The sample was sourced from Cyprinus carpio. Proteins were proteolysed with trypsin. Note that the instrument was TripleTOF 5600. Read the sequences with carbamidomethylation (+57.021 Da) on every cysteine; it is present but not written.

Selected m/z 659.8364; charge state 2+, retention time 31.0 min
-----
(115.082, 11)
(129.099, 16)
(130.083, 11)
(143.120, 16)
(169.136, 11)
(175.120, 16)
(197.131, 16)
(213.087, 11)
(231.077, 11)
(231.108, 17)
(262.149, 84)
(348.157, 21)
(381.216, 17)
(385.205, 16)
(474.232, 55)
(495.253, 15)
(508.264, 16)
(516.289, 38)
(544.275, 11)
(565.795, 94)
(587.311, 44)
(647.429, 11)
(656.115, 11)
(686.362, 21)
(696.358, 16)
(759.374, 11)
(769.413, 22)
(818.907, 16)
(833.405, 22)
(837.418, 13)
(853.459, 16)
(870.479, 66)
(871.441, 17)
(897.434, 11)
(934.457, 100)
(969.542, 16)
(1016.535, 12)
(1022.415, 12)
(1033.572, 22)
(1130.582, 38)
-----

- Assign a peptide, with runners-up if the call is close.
  #1 STPVTM[Oxidation]VLPDSR (confidence 0.99)

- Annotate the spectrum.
  934.457 = y8, 565.795 = y10++, 262.149 = y2, 474.232 = y4, 587.311 = y5, 1130.582 = y10, 833.405 = y7, 769.413 = y7-CH4SO, 348.157 = internal VTM[Oxidation], 175.120 = y1, 385.205 = b4, 508.264 = y9-H2O++, 544.275 = internal PVTM[Oxidation]V, 213.087 = internal PD

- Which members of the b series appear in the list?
  b4.